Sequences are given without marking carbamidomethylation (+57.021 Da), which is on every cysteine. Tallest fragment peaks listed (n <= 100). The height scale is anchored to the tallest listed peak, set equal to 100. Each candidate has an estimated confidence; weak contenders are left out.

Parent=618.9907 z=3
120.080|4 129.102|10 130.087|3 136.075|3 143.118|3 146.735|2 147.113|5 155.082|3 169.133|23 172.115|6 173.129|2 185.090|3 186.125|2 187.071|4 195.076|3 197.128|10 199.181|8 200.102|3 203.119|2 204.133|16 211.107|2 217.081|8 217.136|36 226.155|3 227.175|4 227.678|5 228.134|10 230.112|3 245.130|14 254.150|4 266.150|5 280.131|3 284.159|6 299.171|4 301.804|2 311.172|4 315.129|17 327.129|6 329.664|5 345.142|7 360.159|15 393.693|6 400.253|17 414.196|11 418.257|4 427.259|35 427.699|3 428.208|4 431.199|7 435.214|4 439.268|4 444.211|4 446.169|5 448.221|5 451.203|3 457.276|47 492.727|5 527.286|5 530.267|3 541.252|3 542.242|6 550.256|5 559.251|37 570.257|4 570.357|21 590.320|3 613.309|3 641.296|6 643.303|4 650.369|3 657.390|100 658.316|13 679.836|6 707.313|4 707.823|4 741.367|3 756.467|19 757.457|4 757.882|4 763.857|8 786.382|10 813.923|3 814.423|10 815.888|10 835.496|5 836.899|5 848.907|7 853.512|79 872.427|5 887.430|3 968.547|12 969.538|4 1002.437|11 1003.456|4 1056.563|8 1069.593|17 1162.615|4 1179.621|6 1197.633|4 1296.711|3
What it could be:
- MLDAQVQTDPVSIGPVGK (near certain)
Precursor error: -2.9 ppm
Annotation:
| m/z | ion |
|---|---|
| 147.113 | y1 |
| 204.133 | y2 |
| 400.253 | y4 |
| 457.276 | y5 |
| 570.357 | y6 |
| 657.390 | y7 |
| 756.467 | y8 |
| 853.512 | y9 |
| 427.259 | y9++ |
| 968.547 | y10 |
| 1069.593 | y11 |
| 1197.633 | y12 |
| 1296.711 | y13 |
| 245.130 | b2 |
| 360.159 | b3 |
| 431.199 | b4 |
| 559.251 | b5 |
| 658.316 | b6 |
| 786.382 | b7 |
| 887.430 | b8 |
| 1002.437 | b9 |
| 129.102 | y1-H2O |
| 130.087 | y1-NH3 |
| 186.125 | y2-H2O |
| 835.496 | y9-H2O |
| 418.257 | y9-H2O++ |
| 1179.621 | y12-H2O |
| 590.320 | y12-H2O++ |
| 541.252 | b5-H2O |
| 641.296 | b6-NH3 |
| 217.136 | a2 |
| 613.309 | prec-NH3+++ |
| 155.082 | internal GP |
| 169.133 | internal PV-CO |
| 187.071 | internal DA |
| 197.128 | internal PV |
| 200.102 | internal AQ |
| 217.081 | internal TD |
| 228.134 | internal QV |
| 230.112 | internal QT |
| 254.150 | internal GPV |
| 266.150 | internal PVS-H2O |
| 284.159 | internal PVS |
| 299.171 | internal AQV |
| 311.172 | internal GPVG |
| 315.129 | internal DAQ |
| 327.129 | internal QTD-H2O |
| 345.142 | internal QTD |
| 414.196 | internal DAQV |

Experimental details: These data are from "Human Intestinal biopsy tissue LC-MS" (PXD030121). The sample was taken from Homo sapiens. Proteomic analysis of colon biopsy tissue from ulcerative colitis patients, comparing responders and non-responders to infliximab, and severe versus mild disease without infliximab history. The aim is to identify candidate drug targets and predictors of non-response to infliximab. Conditions of this sample: material: colon biopsy tissue; clinical group: severe ulcerative colitis; treatment: none (no infliximab history). Peptides were generated by digestion with trypsin. The measurements used Orbitrap Exploris 480 as the mass spectrometer and HCD for fragmentation.